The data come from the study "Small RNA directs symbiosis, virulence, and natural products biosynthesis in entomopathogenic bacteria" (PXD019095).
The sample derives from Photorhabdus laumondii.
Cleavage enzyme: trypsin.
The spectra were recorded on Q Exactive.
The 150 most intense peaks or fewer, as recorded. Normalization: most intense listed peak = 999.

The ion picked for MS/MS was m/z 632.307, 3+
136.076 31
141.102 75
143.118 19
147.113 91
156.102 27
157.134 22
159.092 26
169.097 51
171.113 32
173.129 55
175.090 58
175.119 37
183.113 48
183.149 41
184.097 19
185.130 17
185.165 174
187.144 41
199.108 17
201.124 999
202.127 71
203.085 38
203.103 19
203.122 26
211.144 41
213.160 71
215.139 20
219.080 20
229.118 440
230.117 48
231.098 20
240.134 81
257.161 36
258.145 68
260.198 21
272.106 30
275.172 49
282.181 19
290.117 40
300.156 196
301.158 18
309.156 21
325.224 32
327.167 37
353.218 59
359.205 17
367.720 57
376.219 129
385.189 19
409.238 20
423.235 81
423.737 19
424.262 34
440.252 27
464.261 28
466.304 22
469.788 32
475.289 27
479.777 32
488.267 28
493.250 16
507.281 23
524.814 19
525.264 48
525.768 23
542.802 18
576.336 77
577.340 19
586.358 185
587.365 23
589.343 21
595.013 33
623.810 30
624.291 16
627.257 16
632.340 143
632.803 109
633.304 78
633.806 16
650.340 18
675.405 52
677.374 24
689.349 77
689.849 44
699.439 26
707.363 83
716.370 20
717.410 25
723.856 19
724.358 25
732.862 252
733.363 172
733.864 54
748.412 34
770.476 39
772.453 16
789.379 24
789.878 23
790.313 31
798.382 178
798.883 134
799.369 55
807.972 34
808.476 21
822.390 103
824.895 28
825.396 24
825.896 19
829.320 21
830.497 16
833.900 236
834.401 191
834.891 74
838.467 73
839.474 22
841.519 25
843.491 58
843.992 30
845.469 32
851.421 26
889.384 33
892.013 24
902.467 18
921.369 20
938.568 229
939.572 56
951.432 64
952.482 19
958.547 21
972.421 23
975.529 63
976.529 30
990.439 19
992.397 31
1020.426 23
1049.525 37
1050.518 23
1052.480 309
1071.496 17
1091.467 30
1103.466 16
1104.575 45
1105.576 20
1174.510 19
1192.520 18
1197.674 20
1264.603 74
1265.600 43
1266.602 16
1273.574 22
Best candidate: DLAMSIC(+57.02)EHYVTVTQK
Match probability: 99%
Not ruled out: nothing close
Molecular formula: C81H131N21O27S2
Matched intensity: 52%
Bond coverage: 14 of 15
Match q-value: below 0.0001
Protein match: 2-dehydro-3-deoxyphosphooctonate aldolase (kdsA, Q7N583)
Protein's organism: Photorhabdus laumondii
Neutral mass: 1893.899 Da
Order taken from the database: D1-L2
Annotated peaks: 136.076 is imm(Y), 147.113 is y1, 157.134 is int(LA-CO), 175.090 is int(AM-CO), 185.130 is int(LA), 201.124 is a2, 202.127 is a2 isotope, 203.085 is int(AM), 219.080 is int(MS), 229.118 is b2, 230.117 is int(TQ), 257.161 is y2-H2O, 258.145 is y2-NH3, 272.106 is int(AMS-H2O), 275.172 is y2, 290.117 is int(AMS), 300.156 is b3, 301.158 is b3 isotope, 376.219 is y3, 475.289 is y4, 488.267 is y8++, 576.336 is y5, 577.340 is y5 isotope, 624.291 is y10-NH3++, 675.405 is y6, 689.349 is y11++, 689.849 is y11++ isotope, 723.856 is y12-H2O++, 724.358 is y12-H2O++ isotope, 732.862 is y12++, 733.363 is y12++ isotope, 733.864 is y12++ 2nd isotope, 789.379 is y13-H2O++, 789.878 is y13-H2O++ isotope, 798.382 is y13++, 798.883 is y13++ isotope, 824.895 is y14-H2O++, 825.396 is y14-H2O++ isotope, 825.896 is y14-H2O++ 2nd isotope, 833.900 is y14++, 834.401 is y14++ isotope, 834.891 is y14++ 2nd isotope, 838.467 is y7, 839.474 is y7 isotope, 975.529 is y8, 976.529 is y8 isotope, 1104.575 is y9, 1105.576 is y9 isotope, 1264.603 is y10, 1265.600 is y10 isotope, 1266.602 is y10 2nd isotope